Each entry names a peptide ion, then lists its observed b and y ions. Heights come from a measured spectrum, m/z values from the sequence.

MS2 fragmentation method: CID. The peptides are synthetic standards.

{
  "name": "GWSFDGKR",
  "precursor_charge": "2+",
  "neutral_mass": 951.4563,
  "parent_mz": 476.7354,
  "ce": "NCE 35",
  "peakList": [[175.119, 21, "y(1)"], [244.108, 34, "b(2)"], [303.214, 14, "y(2)"], [331.140, 8, "b(3)"], [355.185, 64, "y(6)^2"], [360.235, 37, "y(3)"], [475.262, 3, "y(4)"], [478.208, 1, "b(4)"], [593.235, 12, "b(5)"], [622.331, 40, "y(5)"], [650.257, 6, "b(6)"], [709.363, 100, "y(6)"], [778.352, 17, "b(7)"]]
}

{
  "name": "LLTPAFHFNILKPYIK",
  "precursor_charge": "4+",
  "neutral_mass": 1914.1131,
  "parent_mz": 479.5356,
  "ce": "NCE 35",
  "peakList": [[147.113, 1, "y(1)"], [212.134, 1, "y(3)^2"], [227.175, 28, "b(2)"], [254.502, 1, "y(6)^3"], [260.660, 2, "y(4)^2"], [328.223, 5, "b(3)"], [330.211, 2, "y(8)^3"], [379.234, 1, "y(9)^3"], [381.250, 1, "y(6)^2"], [390.724, 1, "b(7)^2"], [423.260, 3, "y(3)"], [424.920, 3, "y(10)^3"], [425.276, 3, "b(4)"], [464.258, 3, "b(8)^2"], [473.943, 1, "y(11)^3"], [494.813, 1, "y(8)^2"], [496.313, 1, "b(5)"], [497.622, 7, "y(12)^3"], [520.313, 7, "y(4)"], [521.279, 3, "b(9)^2"], [529.973, 100, "y(13)^3"], [552.648, 1, "b(14)^3"], [568.347, 12, "y(9)^2"], [577.821, 1, "b(10)^2"], [590.343, 4, "b(15)^3"], [601.350, 30, "y(15)^3"], [634.364, 1, "b(11)^2"], [636.877, 4, "y(10)^2"], [643.381, 1, "b(6)"], [648.408, 2, "y(5)"], [698.411, 1, "b(12)^2"], [710.411, 4, "y(11)^2"], [745.930, 6, "y(12)^2"], [746.937, 2, "b(13)^2"], [761.492, 1, "y(6)"], [780.440, 1, "b(7)"], [794.456, 13, "y(13)^2"], [828.469, 1, "b(14)^2"], [874.576, 1, "y(7)"], [988.619, 1, "y(8)"], [1041.552, 1, "b(9)"], [1135.687, 1, "y(9)"], [1154.636, 1, "b(10)"], [1267.720, 1, "b(11)"]]
}

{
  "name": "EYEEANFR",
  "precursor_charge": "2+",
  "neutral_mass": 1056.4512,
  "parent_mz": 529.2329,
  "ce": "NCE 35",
  "peakList": [[175.119, 8, "y(1)"], [293.113, 7, "b(2)"], [318.659, 1, "y(5)^2"], [322.187, 56, "y(2)"], [383.180, 20, "y(6)^2"], [422.156, 5, "b(3)"], [436.230, 75, "y(3)"], [464.712, 1, "y(7)^2"], [507.267, 100, "y(4)"], [551.198, 3, "b(4)"], [622.235, 3, "b(5)"], [636.310, 59, "y(5)"], [736.278, 1, "b(6)"], [765.353, 23, "y(6)"], [883.347, 1, "b(7)"]]
}

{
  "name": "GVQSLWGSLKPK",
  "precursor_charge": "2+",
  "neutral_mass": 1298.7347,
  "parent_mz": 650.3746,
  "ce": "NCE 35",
  "peakList": [[244.166, 22, "y(2)"], [285.156, 5, "b(3)"], [315.203, 1, "y(6)^2"], [372.188, 13, "b(4)"], [372.261, 13, "y(3)"], [408.242, 1, "y(7)^2"], [485.272, 9, "b(5)"], [485.345, 9, "y(4)"], [508.300, 5, "y(9)^2"], [572.330, 53, "y(10)^2"], [572.377, 53, "y(5)"], [577.322, 2, "b(11)^2"], [621.864, 9, "y(11)^2"], [629.398, 60, "y(6)"], [671.351, 9, "b(6)"], [728.373, 5, "b(7)"], [815.405, 100, "b(8)"], [815.477, 100, "y(7)"], [928.489, 31, "b(9)"], [928.561, 31, "y(8)"], [1015.594, 48, "y(9)"], [1056.584, 8, "b(10)"], [1143.652, 4, "y(10)"], [1153.636, 2, "b(11)"]]
}

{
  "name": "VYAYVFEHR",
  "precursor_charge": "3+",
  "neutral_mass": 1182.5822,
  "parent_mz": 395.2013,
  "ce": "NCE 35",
  "peakList": [[156.593, 1, "y(2)^2"], [175.119, 1, "y(1)"], [221.114, 1, "y(3)^2"], [263.139, 35, "b(2)"], [294.648, 2, "y(4)^2"], [312.178, 3, "y(2)"], [334.176, 6, "b(3)"], [344.182, 7, "y(5)^2"], [425.714, 11, "y(6)^2"], [441.220, 4, "y(3)"], [497.239, 2, "b(4)"], [505.243, 1, "b(8)^2"], [542.764, 100, "y(8)^2"], [588.289, 9, "y(4)"], [596.308, 2, "b(5)"], [687.357, 5, "y(5)"], [743.376, 1, "b(6)"], [850.421, 1, "y(6)"], [872.419, 1, "b(7)"], [921.458, 1, "y(7)"]]
}

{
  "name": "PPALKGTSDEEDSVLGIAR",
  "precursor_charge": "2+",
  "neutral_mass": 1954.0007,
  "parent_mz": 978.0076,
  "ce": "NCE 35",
  "peakList": [[359.240, 1, "y(3)"], [379.234, 15, "b(4)"], [416.262, 7, "y(4)"], [434.232, 1, "b(9)^2"], [480.261, 1, "y(9)^2"], [507.329, 32, "b(5)"], [529.346, 8, "y(5)"], [563.275, 1, "b(11)^2"], [564.350, 3, "b(6)"], [602.296, 1, "y(11)^2"], [620.788, 1, "b(12)^2"], [628.414, 2, "y(6)"], [664.304, 1, "b(13)^2"], [665.398, 4, "b(7)"], [713.838, 1, "b(14)^2"], [715.446, 80, "y(7)"], [724.847, 1, "y(14)^2"], [752.430, 4, "b(8)"], [770.380, 6, "b(15)^2"], [788.894, 15, "y(15)^2"], [798.891, 1, "b(16)^2"], [830.473, 16, "y(8)"], [845.436, 10, "y(16)^2"], [855.433, 1, "b(17)^2"], [867.457, 30, "b(9)"], [880.955, 23, "y(17)^2"], [929.481, 45, "y(18)^2"], [959.516, 29, "y(9)"], [996.500, 4, "b(10)"], [1088.558, 49, "y(10)"], [1125.542, 8, "b(11)"], [1203.585, 13, "y(11)"], [1240.569, 41, "b(12)"], [1290.617, 27, "y(12)"], [1327.601, 2, "b(13)"], [1391.665, 18, "y(13)"], [1426.670, 5, "b(14)"], [1448.686, 100, "y(14)"], [1539.754, 5, "b(15)"], [1576.781, 21, "y(15)"], [1596.775, 1, "b(16)"], [1689.865, 6, "y(16)"], [1709.859, 3, "b(17)"], [1760.902, 4, "y(17)"], [1780.896, 4, "b(18)"], [1857.955, 1, "y(18)"]]
}

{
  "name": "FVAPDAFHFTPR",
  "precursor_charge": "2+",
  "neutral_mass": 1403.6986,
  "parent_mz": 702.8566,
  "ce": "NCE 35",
  "peakList": [[247.144, 7, "b(2)"], [272.172, 4, "y(2)"], [318.181, 4, "b(3)"], [373.219, 7, "y(3)"], [402.711, 1, "y(6)^2"], [415.234, 1, "b(4)"], [438.230, 6, "y(7)^2"], [443.216, 1, "b(8)^2"], [495.743, 2, "y(8)^2"], [520.288, 10, "y(4)"], [530.261, 2, "b(5)"], [544.270, 100, "y(9)^2"], [567.274, 1, "b(10)^2"], [579.788, 99, "y(10)^2"], [601.298, 2, "b(6)"], [629.322, 4, "y(11)^2"], [657.347, 14, "y(5)"], [748.366, 3, "b(7)"], [804.415, 8, "y(6)"], [875.452, 8, "y(7)"], [885.425, 6, "b(8)"], [990.479, 3, "y(8)"], [1032.494, 7, "b(9)"], [1087.532, 34, "y(9)"], [1133.542, 5, "b(10)"], [1158.569, 12, "y(10)"], [1230.594, 1, "b(11)"], [1257.637, 1, "y(11)"]]
}

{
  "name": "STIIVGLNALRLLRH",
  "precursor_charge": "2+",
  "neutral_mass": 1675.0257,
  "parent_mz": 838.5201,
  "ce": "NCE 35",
  "peakList": [[302.171, 7, "b(3)"], [312.178, 4, "y(2)"], [415.255, 12, "b(4)"], [425.262, 5, "y(3)"], [439.788, 3, "y(7)^2"], [496.809, 3, "y(8)^2"], [514.324, 5, "b(5)"], [538.346, 10, "y(4)"], [553.351, 9, "y(9)^2"], [569.851, 16, "b(11)^2"], [571.345, 6, "b(6)"], [581.862, 2, "y(10)^2"], [626.393, 1, "b(12)^2"], [631.396, 3, "y(11)^2"], [684.429, 2, "b(7)"], [687.938, 7, "y(12)^2"], [694.447, 3, "y(5)"], [744.480, 9, "y(13)^2"], [760.985, 100, "b(14)^2"], [795.004, 16, "y(14)^2"], [807.531, 28, "y(6)"], [869.509, 10, "b(9)"], [878.568, 4, "y(7)"], [982.593, 2, "b(10)"], [992.611, 3, "y(8)"], [1105.695, 4, "y(9)"], [1138.694, 14, "b(11)"], [1162.717, 7, "y(10)"], [1251.778, 9, "b(12)"], [1261.785, 1, "y(11)"], [1364.862, 31, "b(13)"], [1374.869, 2, "y(12)"], [1487.953, 1, "y(13)"], [1520.964, 11, "b(14)"]]
}

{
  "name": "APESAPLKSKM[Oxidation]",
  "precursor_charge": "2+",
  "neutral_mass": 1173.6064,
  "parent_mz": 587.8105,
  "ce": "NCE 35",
  "peakList": [[166.053, 1, "y(1)"], [169.097, 2, "b(2)"], [294.148, 3, "y(2)"], [298.140, 10, "b(3)"], [360.210, 2, "y(6)^2"], [381.180, 11, "y(3)"], [385.172, 6, "b(4)"], [395.728, 1, "y(7)^2"], [439.244, 7, "y(8)^2"], [441.240, 1, "b(9)^2"], [456.209, 24, "b(5)"], [503.766, 17, "y(9)^2"], [505.287, 20, "b(10)^2"], [509.275, 8, "y(4)"], [552.292, 50, "y(10)^2"], [622.359, 2, "y(5)"], [666.346, 3, "b(7)"], [719.412, 100, "y(6)"], [790.449, 13, "y(7)"], [794.441, 10, "b(8)"], [877.481, 21, "y(8)"], [881.473, 3, "b(9)"], [1006.524, 8, "y(9)"], [1009.568, 19, "b(10)"]]
}